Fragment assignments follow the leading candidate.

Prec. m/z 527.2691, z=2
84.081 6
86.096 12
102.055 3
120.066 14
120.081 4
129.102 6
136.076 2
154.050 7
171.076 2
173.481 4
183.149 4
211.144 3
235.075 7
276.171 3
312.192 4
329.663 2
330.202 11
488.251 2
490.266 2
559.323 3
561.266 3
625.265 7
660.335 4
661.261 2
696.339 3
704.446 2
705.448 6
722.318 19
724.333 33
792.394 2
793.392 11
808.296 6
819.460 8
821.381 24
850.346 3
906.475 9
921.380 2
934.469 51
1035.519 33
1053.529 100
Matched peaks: 84.08 [Imm-K-NH3], 86.10 [Imm-L/I], 102.06 [y1-H2O], 120.07 [y1], 120.08 [Imm-F], 171.08 [b2-CH4SO], 183.15 [int PL-CO], 211.14 [int PL], 235.08 [b2], 276.17 [int FK], 312.19 [y3-H2O], 330.20 [y3], 490.27 [int FKDV], 561.27 [b5-CH4SO], 625.27 [b5], 660.34 [b6-CH4SO], 696.34 [a6], 724.33 [b6], 793.39 [a7], 819.46 [y7], 821.38 [b7], 906.48 [a8], 934.47 [b8], 1053.53 [precursor]
Ranked matches: {"SM(ox)FKDVPLT": "99%"}
PTMs: oxidation on M2
Formula: C47H76N10O15S
Calculated mass: 1052.5212 Da
Precursor mass error: +2.3 ppm
Matched intensity: 76%
Bond coverage: 5 of 8
Observed mass: 1052.524 Da

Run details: The material is from Homo sapiens. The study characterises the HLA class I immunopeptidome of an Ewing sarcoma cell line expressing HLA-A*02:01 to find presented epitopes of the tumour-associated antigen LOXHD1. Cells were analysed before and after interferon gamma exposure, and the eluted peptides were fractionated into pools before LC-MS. No protease was used to prepare these peptides. Measured on Orbitrap Fusion.